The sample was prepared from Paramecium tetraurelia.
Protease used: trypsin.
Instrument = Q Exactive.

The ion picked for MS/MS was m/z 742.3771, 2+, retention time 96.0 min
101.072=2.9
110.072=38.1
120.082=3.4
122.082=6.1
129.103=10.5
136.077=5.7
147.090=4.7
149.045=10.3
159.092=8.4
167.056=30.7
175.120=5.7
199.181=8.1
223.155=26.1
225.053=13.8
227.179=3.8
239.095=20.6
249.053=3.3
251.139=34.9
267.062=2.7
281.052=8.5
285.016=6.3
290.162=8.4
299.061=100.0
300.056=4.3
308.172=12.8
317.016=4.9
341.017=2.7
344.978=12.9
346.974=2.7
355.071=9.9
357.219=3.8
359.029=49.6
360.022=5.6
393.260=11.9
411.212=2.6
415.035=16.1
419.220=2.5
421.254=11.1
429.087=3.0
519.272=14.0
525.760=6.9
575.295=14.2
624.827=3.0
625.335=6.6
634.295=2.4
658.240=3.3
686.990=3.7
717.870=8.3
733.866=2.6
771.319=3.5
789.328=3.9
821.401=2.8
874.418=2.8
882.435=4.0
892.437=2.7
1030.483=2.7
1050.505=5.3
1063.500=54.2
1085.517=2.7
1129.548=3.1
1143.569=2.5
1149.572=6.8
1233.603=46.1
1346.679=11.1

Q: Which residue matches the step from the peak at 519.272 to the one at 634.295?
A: That is a gap of 115.023, so it matches aspartate (D) (residue mass 115.027).

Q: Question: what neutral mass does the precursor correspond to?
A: Computed: 1482.740 Da. Method: (m/z − 1.00728) × 2.

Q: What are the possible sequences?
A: HLGLPNFADQICR
ID confidence: very strong

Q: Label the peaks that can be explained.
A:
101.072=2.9 Q immonium
110.072=38.1 H immonium
120.082=3.4 F immonium
122.082=6.1 n/a
129.103=10.5 n/a
136.077=5.7 n/a
147.090=4.7 n/a
149.045=10.3 n/a
159.092=8.4 n/a
167.056=30.7 n/a
175.120=5.7 y1
199.181=8.1 n/a
223.155=26.1 a2
225.053=13.8 n/a
227.179=3.8 n/a
239.095=20.6 n/a
249.053=3.3 n/a
251.139=34.9 n/a
267.062=2.7 n/a
281.052=8.5 n/a
285.016=6.3 n/a
290.162=8.4 b3-H2O
299.061=100.0 n/a
300.056=4.3 n/a
308.172=12.8 b3
317.016=4.9 n/a
341.017=2.7 n/a
344.978=12.9 n/a
346.974=2.7 n/a
355.071=9.9 n/a
357.219=3.8 n/a
359.029=49.6 n/a
360.022=5.6 n/a
393.260=11.9 a4
411.212=2.6 n/a
415.035=16.1 n/a
419.220=2.5 n/a
421.254=11.1 b4
429.087=3.0 n/a
519.272=14.0 y4
525.760=6.9 n/a
575.295=14.2 n/a
624.827=3.0 n/a
625.335=6.6 n/a
634.295=2.4 y5
658.240=3.3 n/a
686.990=3.7 n/a
717.870=8.3 n/a
733.866=2.6 precursor-NH3^2
771.319=3.5 n/a
789.328=3.9 n/a
821.401=2.8 n/a
874.418=2.8 n/a
882.435=4.0 n/a
892.437=2.7 n/a
1030.483=2.7 n/a
1050.505=5.3 n/a
1063.500=54.2 y9
1085.517=2.7 n/a
1129.548=3.1 n/a
1143.569=2.5 n/a
1149.572=6.8 n/a
1233.603=46.1 y11
1346.679=11.1 y12

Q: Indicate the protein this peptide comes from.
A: Isopropylmalate dehydrogenase-like domain-containing protein (GSPATT00012691001, A0D2B8), residues 308 to 320 (shared; other genes: 1).

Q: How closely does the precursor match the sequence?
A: Theory gives m/z 742.3774; the error is then -0.4 ppm.